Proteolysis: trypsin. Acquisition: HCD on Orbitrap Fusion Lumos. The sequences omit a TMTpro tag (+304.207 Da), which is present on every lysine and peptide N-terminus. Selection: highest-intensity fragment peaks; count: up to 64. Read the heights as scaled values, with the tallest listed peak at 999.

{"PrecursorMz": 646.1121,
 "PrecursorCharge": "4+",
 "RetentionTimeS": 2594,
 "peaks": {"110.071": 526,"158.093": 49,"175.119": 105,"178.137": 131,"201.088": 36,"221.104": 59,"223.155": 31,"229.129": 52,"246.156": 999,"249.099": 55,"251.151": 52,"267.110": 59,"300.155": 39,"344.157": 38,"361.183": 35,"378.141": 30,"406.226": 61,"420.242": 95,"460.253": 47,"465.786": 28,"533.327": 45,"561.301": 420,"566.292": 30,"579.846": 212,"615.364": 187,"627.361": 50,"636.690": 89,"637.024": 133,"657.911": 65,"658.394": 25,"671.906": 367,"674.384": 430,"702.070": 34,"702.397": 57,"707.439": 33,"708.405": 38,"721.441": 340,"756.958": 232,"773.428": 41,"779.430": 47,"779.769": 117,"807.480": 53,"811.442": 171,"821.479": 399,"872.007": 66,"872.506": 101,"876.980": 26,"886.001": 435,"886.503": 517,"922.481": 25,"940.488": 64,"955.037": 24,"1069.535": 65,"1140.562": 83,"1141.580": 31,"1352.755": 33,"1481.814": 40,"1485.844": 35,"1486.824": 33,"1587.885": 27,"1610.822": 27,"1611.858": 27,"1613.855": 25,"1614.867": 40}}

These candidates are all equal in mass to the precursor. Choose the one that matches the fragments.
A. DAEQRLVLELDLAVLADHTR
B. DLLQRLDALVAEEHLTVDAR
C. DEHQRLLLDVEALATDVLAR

Pick B, DLLQRLDALVAEEHLTVDAR. b and y ions that find a matching peak: 6 for A, 23 for B and 6 for C.

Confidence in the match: very high
Annotated peaks:
  110.071 imm H
  158.093 y1-NH3+
  175.119 y1+
  201.088 int. AE
  223.155 int. HL-CO
  229.129 y2-NH3+
  246.156 y2+
  249.099 int. EH-H2O
  251.151 int. HL
  267.110 int. EH
  300.155 int. LDA
  344.157 y3-NH3+
  361.183 y3+
  406.226 y7++
  420.242 b1+
  460.253 y4+
  465.786 b5++
  533.327 b2+
  561.301 y5+
  579.846 b7++
  615.364 b8++
  636.690 b14+++
  637.024 b14+++ 13C
  671.906 b9++
  674.384 y6+
  721.441 b10++
  756.958 b11++
  779.430 b18+++
  779.769 b18+++ 13C
  811.442 y7+
  821.479 b12++
  886.001 b13++
  886.503 b13++ 13C
  922.481 y8-H2O+
  940.488 y8+
  1069.535 y9+
  1140.562 y10+